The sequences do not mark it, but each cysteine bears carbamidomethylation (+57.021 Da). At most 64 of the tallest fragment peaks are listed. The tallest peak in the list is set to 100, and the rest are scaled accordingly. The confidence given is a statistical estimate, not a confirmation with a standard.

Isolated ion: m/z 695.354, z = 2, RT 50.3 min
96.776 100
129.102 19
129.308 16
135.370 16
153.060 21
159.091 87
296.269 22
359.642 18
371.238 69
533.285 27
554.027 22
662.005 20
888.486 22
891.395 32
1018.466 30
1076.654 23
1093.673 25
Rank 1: AIWKDQDISGEK - 0.60
Explained peaks:
m/z 129.10: y1-H2O+
m/z 159.09: immonium W
m/z 533.29: y5+
m/z 891.40: y8+

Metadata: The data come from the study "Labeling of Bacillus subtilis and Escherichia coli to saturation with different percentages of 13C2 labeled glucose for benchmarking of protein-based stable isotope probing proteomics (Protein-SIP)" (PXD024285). The study covers Escherichia coli and Bacillus subtilis subsp. subtilis 6051-HGW. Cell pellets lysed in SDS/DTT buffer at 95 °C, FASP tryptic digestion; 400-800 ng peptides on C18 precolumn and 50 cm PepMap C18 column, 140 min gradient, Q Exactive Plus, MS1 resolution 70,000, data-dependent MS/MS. Experimental condition: strain: ATCC 6051; material: cells; medium: Bacillus minimal medium with glucose; treatment: glucose-2-13C labeling; dose: 0% 13C2 glucose (natural abundance). Protein digestion was performed with trypsin. The peptide ions were fragmented by HCD; the mass spectrometer was Q Exactive Plus.